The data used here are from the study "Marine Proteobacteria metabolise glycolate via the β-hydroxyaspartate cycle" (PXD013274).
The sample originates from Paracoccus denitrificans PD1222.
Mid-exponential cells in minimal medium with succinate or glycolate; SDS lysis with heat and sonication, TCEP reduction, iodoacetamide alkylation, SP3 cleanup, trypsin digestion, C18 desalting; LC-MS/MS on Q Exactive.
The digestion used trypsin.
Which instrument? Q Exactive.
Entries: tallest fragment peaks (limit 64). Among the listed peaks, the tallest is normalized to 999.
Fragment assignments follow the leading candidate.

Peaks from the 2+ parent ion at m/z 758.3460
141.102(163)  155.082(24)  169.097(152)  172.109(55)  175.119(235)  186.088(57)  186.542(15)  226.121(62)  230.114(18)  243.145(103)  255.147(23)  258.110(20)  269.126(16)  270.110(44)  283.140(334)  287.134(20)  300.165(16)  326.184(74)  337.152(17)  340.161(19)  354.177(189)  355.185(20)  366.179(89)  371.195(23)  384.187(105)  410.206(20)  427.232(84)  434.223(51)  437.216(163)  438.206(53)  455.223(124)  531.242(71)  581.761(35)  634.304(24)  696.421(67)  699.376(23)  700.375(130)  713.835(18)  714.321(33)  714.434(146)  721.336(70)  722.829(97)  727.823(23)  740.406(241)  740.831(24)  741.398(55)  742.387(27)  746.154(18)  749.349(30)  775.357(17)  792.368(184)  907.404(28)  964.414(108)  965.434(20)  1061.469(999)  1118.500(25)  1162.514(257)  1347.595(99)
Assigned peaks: 175.119 y1, 434.223 y3, 634.304 y5, 721.336 y6, 792.368 y7, 907.404 y8, 964.414 y9, 1061.469 y10, 531.242 y10 2+, 1162.514 y11, 581.761 y11 2+, 1347.595 y13, 722.829 y14 2+, 169.097 b2, 226.121 b3, 354.177 b4, 455.223 b5, 713.835 y14-H2O 2+, 714.321 y14-NH3 2+, 337.152 b4-NH3, 437.216 b5-H2O, 438.206 b5-NH3, 141.102 a2, 326.184 a4, 427.232 a5, 749.349 precursor-H2O 2+, 155.082 internal-PG, 186.088 internal-GQ, 230.114 internal-QT, 258.110 internal-EQ, 269.126 internal-GQT-H2O, 270.110 internal-PGD, 283.140 internal-PGQ, 287.134 internal-GQT, 384.187 internal-PGQT
Peptide: APGQTPGDASAEQMR, 0.99
Modifications: none
Chemical formula: C60H98N20O24S
Calculated monoisotopic mass: 1514.6784 Da
Share of listed intensity explained: 77%
Bonds covered: 12 of 14
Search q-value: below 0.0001
Species: Paracoccus denitrificans
Neutral mass: 1514.677 Da
Residues the ladder does not order: A11-E12, Q13-M14